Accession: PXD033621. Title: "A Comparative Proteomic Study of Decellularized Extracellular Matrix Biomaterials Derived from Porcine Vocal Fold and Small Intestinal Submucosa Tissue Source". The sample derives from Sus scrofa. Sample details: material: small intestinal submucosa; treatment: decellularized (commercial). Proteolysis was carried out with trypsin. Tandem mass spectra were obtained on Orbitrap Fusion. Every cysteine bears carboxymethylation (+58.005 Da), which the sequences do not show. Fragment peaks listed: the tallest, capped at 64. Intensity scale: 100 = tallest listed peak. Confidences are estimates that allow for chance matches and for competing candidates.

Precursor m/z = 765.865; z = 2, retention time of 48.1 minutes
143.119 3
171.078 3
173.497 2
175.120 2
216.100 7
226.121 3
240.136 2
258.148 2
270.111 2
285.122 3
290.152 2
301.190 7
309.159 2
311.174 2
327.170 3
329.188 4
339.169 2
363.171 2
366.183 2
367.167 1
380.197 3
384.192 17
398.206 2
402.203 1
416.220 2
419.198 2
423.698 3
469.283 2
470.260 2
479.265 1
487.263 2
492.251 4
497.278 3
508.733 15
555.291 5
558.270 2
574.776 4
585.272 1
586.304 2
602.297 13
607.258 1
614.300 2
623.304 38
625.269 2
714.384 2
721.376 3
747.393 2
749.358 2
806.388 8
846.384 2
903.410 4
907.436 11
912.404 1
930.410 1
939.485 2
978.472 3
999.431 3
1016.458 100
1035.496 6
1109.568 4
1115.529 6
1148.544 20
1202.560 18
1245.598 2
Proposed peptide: SAGISVP[Oxidation]GPM[Oxidation]GP[Oxidation]SGP[Oxidation]R
Probability correct: 0.40
Not ruled out: SAGISVP[Oxidation]GP[Oxidation]MGP[Oxidation]SGP[Oxidation]R (0.20); SAGISVP[Oxidation]GP[Oxidation]M[Oxidation]GPSGP[Oxidation]R (0.05)
Precursor neutral mass: 1529.715 Da
Fragment annotation under the best match: 1016.458 = y10 | 1202.560 = y12 | 508.733 = y10++ | 602.297 = y6 | 216.100 = b3 | 301.190 = a4 | 1115.529 = y11 | 903.410 = y9 | 329.188 = b4 | 497.278 = b6-H2O | 999.431 = y10-NH3 | 171.078 = internal-P[Oxidation]G | 423.698 = y8++ | 398.206 = b5-H2O | 240.136 = internal-GIS-H2O | 846.384 = y8 | 416.220 = b5 | 175.120 = y1 | 558.270 = y11++ | 311.174 = b4-H2O | 258.148 = internal-GIS | 585.272 = y6-NH3